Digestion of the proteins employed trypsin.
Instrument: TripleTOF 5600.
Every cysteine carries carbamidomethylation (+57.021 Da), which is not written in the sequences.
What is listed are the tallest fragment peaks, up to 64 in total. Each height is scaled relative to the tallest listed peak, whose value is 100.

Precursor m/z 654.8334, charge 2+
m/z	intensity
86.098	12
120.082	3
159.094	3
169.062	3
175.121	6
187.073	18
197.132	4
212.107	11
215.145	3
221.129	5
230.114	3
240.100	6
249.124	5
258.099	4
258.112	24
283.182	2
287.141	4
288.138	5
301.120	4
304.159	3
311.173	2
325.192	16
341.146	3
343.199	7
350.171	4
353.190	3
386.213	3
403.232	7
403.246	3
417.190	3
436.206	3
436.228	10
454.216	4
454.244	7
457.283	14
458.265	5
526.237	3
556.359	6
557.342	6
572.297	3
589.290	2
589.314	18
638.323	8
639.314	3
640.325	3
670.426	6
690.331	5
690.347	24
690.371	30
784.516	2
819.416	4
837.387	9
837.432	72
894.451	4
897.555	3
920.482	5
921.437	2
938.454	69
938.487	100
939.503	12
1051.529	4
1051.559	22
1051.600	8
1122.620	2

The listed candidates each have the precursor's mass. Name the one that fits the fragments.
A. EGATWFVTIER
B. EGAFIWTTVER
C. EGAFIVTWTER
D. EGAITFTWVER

EGAITFTWVER, listed as D.

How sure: 99%
Explained peaks:
y1: 175.121
y2: 304.159
y3: 403.232
y4: 589.314
y5: 690.347
y6: 837.432
y7: 938.487
y8: 1051.559
y9: 1122.620
b2: 187.073
b3: 258.112
y2-NH3: 287.141
y3-NH3: 386.213
y4-NH3: 572.297
y6-H2O: 819.416
y7-H2O: 920.482
y7-NH3: 921.437
b2-H2O: 169.062
b3-H2O: 240.100
b4-H2O: 353.190
a3: 230.114
int(TF-CO): 221.129
int(TF): 249.124
int(TW): 288.138
int(GAIT): 343.199
int(TFT): 350.171
L/I immonium: 86.098
F immonium: 120.082
W immonium: 159.094